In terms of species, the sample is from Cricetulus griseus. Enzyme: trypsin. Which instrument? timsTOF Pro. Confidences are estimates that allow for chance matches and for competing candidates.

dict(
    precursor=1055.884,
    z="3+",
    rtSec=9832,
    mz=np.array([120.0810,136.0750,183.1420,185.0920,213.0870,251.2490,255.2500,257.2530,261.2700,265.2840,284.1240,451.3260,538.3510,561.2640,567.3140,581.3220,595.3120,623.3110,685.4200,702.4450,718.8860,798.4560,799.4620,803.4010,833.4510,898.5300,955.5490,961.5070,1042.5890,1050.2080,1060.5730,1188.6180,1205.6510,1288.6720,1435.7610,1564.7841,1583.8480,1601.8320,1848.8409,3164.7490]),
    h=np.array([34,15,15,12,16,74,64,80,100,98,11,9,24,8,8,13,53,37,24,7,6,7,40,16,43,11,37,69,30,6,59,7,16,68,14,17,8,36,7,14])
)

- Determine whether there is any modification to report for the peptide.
  Yes, this peptide carries a TMTpro tag on the N-terminus, carbamidomethylation on C2 and a TMTpro tag on K23.

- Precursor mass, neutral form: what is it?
  Using (m/z − 1.00728) × 3, the mass is 3164.630 Da.

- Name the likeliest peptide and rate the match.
  (tmtpro)-GC(cam)TPLQVEVFEPDALYSGVNFSK(tmtpro)
Est. probability: 99%

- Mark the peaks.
  120.0810 = F immonium | 136.0750 = Y immonium | 185.0920 = PD-CO internal | 213.0870 = PD internal | 284.1240 = PDA internal | 451.3260 = y1+ | 538.3510 = y2+ | 567.3140 = PLQVE internal | 595.3120 = a3+ | 623.3110 = b3+ | 685.4200 = y3+ | 799.4620 = y4+ | 833.4510 = b5+ | 898.5300 = y5+ | 955.5490 = y6+ | 961.5070 = b6+ | 1042.5890 = y7+ | 1050.2080 = precursor-NH3+++ | 1060.5730 = b7+ | 1188.6180 = y8-NH3+ | 1205.6510 = y8+ | 1288.6720 = b9+ | 1435.7610 = b10+ | 1564.7841 = b11+ | 1583.8480 = y12-H2O+ | 1601.8320 = y12+

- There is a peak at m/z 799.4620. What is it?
  m/z 799.4620 represents y4+, namely the last 4 residues (NFSK), charge 1+.

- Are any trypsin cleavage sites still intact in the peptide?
  Zero.

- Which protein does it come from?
  Rho guanine nucleotide exchange factor 6-like protein (H671_xg19914, A0A061HYN6), residues 99 to 121 (other genes whose proteins hold it: 2).

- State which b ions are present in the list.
  b3, b5, b6, b7, b9, b10 and b11.